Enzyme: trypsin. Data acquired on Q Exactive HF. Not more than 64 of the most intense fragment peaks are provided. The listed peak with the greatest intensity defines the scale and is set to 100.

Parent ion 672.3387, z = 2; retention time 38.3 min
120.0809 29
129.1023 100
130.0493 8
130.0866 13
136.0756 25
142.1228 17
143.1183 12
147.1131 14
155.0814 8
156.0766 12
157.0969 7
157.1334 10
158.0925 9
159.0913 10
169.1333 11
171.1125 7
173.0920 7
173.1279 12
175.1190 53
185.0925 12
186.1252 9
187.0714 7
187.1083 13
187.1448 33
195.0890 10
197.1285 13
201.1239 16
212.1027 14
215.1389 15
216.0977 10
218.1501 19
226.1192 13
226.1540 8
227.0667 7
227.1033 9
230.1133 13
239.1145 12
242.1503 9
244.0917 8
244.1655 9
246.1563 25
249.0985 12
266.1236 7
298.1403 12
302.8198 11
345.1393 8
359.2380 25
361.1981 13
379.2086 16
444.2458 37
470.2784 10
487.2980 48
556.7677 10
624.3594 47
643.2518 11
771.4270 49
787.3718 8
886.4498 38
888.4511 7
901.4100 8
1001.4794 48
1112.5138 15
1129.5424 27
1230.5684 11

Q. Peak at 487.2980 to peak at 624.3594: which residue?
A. Gap: 137.0614 | Match: histidine (H) | Residue mass: 137.0589

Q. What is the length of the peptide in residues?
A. It has 11 residues.

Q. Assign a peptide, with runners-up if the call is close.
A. ITQDDFHQIAR
Confidence in the match: near certain

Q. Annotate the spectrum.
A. {"F immonium": 120.0809, "y1-NH3": 158.0925, "y1": 175.1190, "a2": 187.1448, "b2-H2O": 197.1285, "int. TQ-H2O": 212.1027, "b2": 215.1389, "int. QD-CO": 216.0977, "int. TQ": 230.1133, "int. QI": 242.1503, "int. QD": 244.0917, "y2": 246.1563, "int. HQ": 266.1236, "int. TQD": 345.1393, "y3": 359.2380, "int. HQI": 379.2086, "y4": 487.2980, "y5": 624.3594, "y6": 771.4270, "y7": 886.4498, "y8": 1001.4794, "y9-NH3": 1112.5138, "y9": 1129.5424}

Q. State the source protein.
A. glucan 1,3-beta-glucosidase (Aud_010642, A0A8E0R144, Aspergillus udagawae), residues 95 to 105; number of other genes with the same peptide: 2.

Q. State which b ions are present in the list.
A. b2.